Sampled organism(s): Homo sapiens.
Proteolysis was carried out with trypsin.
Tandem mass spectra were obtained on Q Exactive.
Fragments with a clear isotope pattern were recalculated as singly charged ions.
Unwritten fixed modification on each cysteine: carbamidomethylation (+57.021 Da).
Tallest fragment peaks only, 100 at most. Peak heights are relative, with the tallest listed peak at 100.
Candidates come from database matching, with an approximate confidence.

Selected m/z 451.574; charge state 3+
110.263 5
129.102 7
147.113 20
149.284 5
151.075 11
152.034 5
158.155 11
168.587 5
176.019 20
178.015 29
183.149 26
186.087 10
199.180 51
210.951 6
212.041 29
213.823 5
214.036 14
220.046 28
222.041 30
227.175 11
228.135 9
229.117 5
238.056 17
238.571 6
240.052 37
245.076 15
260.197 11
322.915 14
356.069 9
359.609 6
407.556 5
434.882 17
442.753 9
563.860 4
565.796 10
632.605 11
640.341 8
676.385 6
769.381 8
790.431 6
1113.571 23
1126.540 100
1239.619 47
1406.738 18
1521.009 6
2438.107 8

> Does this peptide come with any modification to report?
No modifications to list.

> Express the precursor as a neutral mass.
The m/z less the proton mass (1.00728), all multiplied by 3, is 1351.700 Da.

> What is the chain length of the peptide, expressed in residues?
It has 11 residues.

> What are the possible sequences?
{"ILDEIEEHNIK": "99%"}

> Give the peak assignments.
129.102 → y1-18
147.113 → y1
199.180 → a2
227.175 → b2
260.197 → y2
640.341 → y5
769.381 → y6
1126.540 → y9
1239.619 → y10

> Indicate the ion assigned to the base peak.
At m/z 1126.540: y9, corresponding to the last 9 residues (DEIEEHNIK), charge 1+.

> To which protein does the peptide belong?
Septin-2 (SEPTIN2, Q15019), residues 199 to 209.